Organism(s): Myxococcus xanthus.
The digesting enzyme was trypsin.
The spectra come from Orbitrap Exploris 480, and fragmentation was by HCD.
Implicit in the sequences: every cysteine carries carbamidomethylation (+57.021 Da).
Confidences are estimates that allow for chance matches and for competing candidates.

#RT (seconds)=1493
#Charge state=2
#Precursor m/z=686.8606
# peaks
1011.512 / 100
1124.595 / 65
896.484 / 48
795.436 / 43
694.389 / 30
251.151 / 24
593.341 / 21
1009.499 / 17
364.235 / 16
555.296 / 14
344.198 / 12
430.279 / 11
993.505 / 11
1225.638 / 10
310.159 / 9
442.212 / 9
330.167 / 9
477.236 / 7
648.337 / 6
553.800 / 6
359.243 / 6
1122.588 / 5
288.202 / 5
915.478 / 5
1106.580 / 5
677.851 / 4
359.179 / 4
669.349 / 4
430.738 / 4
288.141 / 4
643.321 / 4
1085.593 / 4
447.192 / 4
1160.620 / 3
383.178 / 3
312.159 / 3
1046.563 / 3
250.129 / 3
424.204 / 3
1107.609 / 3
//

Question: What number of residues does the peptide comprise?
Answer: Its length is 12 residues.

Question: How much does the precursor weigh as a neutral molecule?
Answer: 1371.707 Da = 2 × (m/z − 1.00728).

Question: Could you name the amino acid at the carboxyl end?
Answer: Residue: arginine (R).

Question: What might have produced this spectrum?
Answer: {"FTIDTTTYAALR": "99%"}

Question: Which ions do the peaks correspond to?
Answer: y9 = 1011.51, y10 = 1124.60, y8 = 896.48, y7 = 795.44, y6 = 694.39, y5 = 593.34, b3-H2O = 344.20, y4 = 430.28, y9-H2O = 993.51, y11 = 1225.64, TID internal = 330.17, b4 = 477.24, y10-H2O^2 = 553.80, y3 = 359.24, y2 = 288.20, y10-H2O = 1106.58, precursor-H2O^2 = 677.85

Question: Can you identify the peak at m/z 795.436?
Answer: Peak m/z 795.436 -> y7: the last 7 residues (TTYAALR), charge 1+.

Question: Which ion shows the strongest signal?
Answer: That peak, m/z 1011.512, is y9: the last 9 residues (DTTTYAALR), charge 1+.

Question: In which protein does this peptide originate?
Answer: Serine/threonine protein kinase (MXAN_4479, Q1D3X5), residues 33 to 44.